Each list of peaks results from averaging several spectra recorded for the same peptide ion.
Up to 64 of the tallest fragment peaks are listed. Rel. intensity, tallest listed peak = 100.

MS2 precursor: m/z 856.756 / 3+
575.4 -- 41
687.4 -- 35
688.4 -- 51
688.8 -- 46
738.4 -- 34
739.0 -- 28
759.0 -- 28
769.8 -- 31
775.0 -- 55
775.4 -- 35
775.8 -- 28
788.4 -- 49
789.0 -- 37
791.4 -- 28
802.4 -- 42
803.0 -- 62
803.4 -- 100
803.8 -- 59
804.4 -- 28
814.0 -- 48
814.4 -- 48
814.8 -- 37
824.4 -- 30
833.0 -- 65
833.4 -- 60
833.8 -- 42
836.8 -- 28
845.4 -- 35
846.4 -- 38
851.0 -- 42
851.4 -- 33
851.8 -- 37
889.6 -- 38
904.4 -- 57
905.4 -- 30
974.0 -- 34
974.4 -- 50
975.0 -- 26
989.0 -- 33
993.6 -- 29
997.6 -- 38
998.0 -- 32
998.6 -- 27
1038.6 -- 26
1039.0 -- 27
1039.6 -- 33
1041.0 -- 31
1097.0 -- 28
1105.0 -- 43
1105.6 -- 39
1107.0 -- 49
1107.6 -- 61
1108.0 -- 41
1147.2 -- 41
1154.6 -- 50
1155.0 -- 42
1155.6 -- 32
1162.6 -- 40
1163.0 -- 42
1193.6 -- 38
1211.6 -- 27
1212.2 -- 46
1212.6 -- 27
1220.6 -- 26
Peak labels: 575.4: y5 | 791.4: y7 | 904.4: y8 | 688.4: y12²⁺ | 788.4: y14²⁺ | 974.0: y17²⁺ | 1038.6: y18²⁺ | 1107.0: y19²⁺ | 1220.6: y21²⁺ | 993.6: b8 | 1193.6: b10 | 775.4: b13²⁺ | 833.0: b14²⁺ | 889.6: b15²⁺ | 997.6: b17²⁺ | 1041.0: b18²⁺ | 1105.0: b19²⁺ | 1154.6: b20²⁺ | 1211.6: b21²⁺ or y21-H2O²⁺ | 851.0: precursor-H2O³⁺ | 905.4: y8 13C
Suggested sequence: KVQHELEEAEERADISESQVNK
How sure: almost certain, 99%
Modifications: none
Elemental formula: C106H174N32O42
Calculated mass: 2567.2463 Da
Intensity explained: 32%
Order taken from the database: V2-Q3, L6-E8, A9-E10, E11-A13, S16-E17, N21-K22

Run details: Biological source: Danio rerio. Fragmentation | CID. MS2 resolution: low (0.5 m/z tolerance).